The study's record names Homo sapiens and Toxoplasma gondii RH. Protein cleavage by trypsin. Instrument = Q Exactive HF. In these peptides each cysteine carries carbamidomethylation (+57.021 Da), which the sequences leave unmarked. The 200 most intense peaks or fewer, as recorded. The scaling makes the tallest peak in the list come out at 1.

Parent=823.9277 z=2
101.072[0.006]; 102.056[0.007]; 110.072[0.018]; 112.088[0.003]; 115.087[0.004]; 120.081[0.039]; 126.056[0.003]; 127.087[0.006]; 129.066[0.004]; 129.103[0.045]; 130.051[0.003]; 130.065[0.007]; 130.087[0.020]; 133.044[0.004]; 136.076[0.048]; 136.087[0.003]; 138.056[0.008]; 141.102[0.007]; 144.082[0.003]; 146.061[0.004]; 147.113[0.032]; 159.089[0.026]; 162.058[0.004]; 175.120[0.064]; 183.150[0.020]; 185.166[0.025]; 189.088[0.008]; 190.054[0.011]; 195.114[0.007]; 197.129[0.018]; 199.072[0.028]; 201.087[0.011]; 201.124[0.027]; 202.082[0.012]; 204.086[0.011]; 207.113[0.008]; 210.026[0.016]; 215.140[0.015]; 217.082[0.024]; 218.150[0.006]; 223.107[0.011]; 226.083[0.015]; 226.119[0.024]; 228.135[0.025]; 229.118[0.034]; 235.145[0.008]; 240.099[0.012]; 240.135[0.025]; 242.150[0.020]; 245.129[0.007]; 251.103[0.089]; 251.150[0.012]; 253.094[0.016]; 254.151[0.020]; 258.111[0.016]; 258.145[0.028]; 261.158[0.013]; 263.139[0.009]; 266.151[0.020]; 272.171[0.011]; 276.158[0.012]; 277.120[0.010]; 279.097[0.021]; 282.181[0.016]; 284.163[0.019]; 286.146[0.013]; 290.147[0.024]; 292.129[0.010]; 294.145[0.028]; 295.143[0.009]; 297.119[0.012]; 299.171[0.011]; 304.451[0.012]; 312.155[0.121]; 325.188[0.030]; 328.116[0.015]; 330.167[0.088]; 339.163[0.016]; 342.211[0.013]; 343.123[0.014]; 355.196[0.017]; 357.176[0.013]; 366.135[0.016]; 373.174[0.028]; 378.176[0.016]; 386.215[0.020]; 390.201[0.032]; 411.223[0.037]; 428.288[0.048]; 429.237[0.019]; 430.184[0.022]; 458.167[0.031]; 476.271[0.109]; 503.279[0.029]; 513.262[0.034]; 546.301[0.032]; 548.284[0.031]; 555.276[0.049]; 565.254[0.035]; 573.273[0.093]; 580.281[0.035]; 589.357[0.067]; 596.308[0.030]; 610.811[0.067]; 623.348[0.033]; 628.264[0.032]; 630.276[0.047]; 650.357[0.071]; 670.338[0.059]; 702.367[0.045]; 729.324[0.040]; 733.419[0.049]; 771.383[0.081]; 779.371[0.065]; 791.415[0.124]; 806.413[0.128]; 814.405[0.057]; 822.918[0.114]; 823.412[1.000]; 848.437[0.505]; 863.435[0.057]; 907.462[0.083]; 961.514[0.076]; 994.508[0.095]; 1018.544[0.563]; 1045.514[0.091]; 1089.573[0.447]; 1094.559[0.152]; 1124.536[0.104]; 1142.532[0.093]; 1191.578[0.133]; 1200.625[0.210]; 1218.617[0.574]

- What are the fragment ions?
  147.113 y1
276.158 y2
476.271 y4
589.357 y5
791.415 y7
848.437 y8
961.514 y9
1018.544 y10
1089.573 y11
1218.617 y12
217.082 b2
330.167 b3
429.237 b4
129.103 y1-H2O
130.087 y1-NH3
258.145 y2-H2O
1200.625 y12-H2O
199.072 b2-H2O
312.155 b3-H2O
411.223 b4-H2O
102.056 a1
189.088 a2
101.072 int AG-CO
129.066 int AG
197.129 int LT-H2O
201.087 int EA
201.124 int SL
215.140 int LT
228.135 int GIG
229.118 int VE
242.150 int AGI
299.171 int AGIG
357.176 int VEAG
373.174 int IGSD

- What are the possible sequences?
    ESLVEAGIGSDLTVEK [99%]

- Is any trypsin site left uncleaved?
  Zero missed sites.

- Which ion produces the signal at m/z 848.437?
  Peak m/z 848.437 -> y8: the last 8 residues (GSDLTVEK), charge 1+.